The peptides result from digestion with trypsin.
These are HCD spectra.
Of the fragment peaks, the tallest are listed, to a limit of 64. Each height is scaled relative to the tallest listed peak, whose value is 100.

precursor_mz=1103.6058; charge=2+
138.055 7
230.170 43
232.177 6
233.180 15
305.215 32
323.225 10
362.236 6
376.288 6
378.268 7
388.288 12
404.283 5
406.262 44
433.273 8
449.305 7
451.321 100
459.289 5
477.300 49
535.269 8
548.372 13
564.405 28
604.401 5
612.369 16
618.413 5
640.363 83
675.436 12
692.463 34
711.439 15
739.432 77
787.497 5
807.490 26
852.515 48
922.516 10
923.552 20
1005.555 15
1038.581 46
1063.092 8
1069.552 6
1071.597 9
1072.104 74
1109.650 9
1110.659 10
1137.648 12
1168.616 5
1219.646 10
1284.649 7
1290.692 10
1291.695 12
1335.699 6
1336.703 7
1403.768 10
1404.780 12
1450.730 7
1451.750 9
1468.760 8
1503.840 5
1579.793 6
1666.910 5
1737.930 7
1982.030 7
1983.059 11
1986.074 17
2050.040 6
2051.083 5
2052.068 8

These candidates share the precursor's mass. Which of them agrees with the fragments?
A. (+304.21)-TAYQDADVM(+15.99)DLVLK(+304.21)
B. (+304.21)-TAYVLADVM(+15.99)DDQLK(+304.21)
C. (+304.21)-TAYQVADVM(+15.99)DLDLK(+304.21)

Chosen: B ((+304.21)-TAYVLADVM(+15.99)DDQLK(+304.21)). Count the b and y ions that match: 5 for A, 15 for B and 5 for C.

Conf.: very strong, 99%
Peak assignments:
mz,ion
305.215,cleaved tag
378.268,a1
406.262,b1
449.305,a2
451.321,y1
459.289,b2-H2O
477.300,b2
564.405,y2
612.369,a3
640.363,b3
675.436,y3-NH3
692.463,y3
711.439,a4
739.432,b4
807.490,y4
852.515,b5
922.516,y5
923.552,b6
1005.555,y6-CH4SO
1038.581,b7
1069.552,y6
1071.597,p-CH4SO^2
1109.650,a8
1110.659,a8 isotope
1137.648,b8
1168.616,y7
1219.646,y8-CH4SO
1290.692,y9-CH4SO
1291.695,y9-CH4SO isotope
1403.768,y10-CH4SO
1404.780,y10-CH4SO isotope
1450.730,y10-NH3